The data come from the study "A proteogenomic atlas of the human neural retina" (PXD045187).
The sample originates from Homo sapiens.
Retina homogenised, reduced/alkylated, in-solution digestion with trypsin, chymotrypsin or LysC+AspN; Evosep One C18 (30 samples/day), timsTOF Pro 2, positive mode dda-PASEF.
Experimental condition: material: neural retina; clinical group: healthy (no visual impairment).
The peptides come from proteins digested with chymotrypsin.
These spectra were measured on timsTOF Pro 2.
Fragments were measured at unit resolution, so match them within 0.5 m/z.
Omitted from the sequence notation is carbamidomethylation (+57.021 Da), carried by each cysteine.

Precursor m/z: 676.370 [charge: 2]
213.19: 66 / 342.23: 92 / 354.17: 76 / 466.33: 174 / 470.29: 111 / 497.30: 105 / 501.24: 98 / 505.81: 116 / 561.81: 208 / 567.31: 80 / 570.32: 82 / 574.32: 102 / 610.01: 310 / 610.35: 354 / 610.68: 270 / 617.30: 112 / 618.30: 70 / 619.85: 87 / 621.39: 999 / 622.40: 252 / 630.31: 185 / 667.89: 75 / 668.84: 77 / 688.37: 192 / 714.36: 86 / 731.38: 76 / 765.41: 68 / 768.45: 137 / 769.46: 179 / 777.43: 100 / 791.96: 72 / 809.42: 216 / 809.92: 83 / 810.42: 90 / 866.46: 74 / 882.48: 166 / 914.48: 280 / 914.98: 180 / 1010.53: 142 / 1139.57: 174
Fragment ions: {"y6": 621.39, "y7 +F": 768.45, "y8 +N": 882.48, "y9 +Q": 1010.53, "y9++": 505.81, "y10 +E": 1139.57, "y10++": 570.32, "y11++ +V": 619.85, "b2 +LV": 213.19, "b3 +E": 342.23, "b4 +Q": 470.29, "b6 +NF": 731.38, "b5-NH3": 567.31, "b6-NH3": 714.36, "y6 M+1": 622.40}
Leading candidate: LVEQNFPAIAIH [high]
Formula: C63H98N16O17
Bonds covered: 6 of 11
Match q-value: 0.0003
Precursor neutral mass: 1350.725 Da
Termini: one end was not made by the enzyme